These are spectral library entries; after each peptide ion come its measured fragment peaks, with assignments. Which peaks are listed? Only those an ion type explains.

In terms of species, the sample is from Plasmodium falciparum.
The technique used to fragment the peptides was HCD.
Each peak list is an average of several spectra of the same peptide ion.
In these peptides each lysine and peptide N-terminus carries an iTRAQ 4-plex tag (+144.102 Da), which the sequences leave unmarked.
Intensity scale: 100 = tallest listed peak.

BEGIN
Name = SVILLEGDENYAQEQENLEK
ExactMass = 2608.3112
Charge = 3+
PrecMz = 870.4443
(136.076 71) [Y immonium] (145.109 19) [whole tag] (173.056 6) [GD internal] (200.104 11) [AQ internal] (215.140 5) [LE-CO internal]
(226.083 10) [EN-H2O internal] (228.135 5) [NL internal] (230.114 5) [QE-CO internal] (232.141 13) [b1] (240.099 13) [QE-H2O internal]
(243.135 6) [LE internal] (244.094 11) [EN internal] (245.078 9) [DE internal] (250.120 6) [NY-CO internal] (258.109 11) [QE internal]
(278.114 5) [NY internal] (284.089 6) [EGD-H2O internal] (291.216 96) [y1] (302.099 6) [EGD internal] (303.216 6) [a2]
(331.211 42) [b2] (402.248 24) [y2-H2O] (416.300 19) [a3] (420.259 41) [y2] (444.295 85) [b3]
(529.385 10) [a4] (533.343 23) [y3] (557.380 100) [b4] (572.293 6) [y8-H2O 2+] (630.361 5) [y4-NH3]
(647.387 32) [y4] (670.464 42) [b5] (758.419 7) [y5-H2O] (776.430 20) [y5] (799.507 29) [b6]
(856.530 6) [b7] (887.464 12) [y6-NH3] (904.490 13) [y6] (971.557 16) [b8] (1015.521 7) [y7-H2O]
(1033.533 14) [y7] (1100.599 9) [b9] (1144.567 8) [y8-NH3] (1161.590 8) [y8] (1214.641 11) [b10]
(1232.627 10) [y9]
END
Assignment confidence: firm

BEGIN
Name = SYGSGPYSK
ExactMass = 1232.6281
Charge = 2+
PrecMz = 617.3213
(136.076 16) [Y immonium] (145.109 68) [whole tag] (204.147 25) [a1] (232.142 58) [b1] (291.216 100) [y1]
(360.237 8) [y2-H2O] (367.212 9) [a2] (378.249 70) [y2] (395.207 15) [b2] (452.228 21) [b3]
(511.265 9) [a4] (521.250 19) [b4-H2O] (539.261 18) [b4] (541.313 15) [y3] (578.271 11) [b5-H2O]
(596.280 23) [b5] (608.315 24) [parent-H2O 2+] (638.366 56) [y4] (695.388 61) [y5] (764.411 5) [y6-H2O]
(782.420 36) [y6] (821.430 6) [y7-H2O] (828.408 9) [a7] (839.441 68) [y7] (856.401 8) [b7]
(943.432 3) [b8] (1002.507 49) [y8]
END
Assignment confidence: firm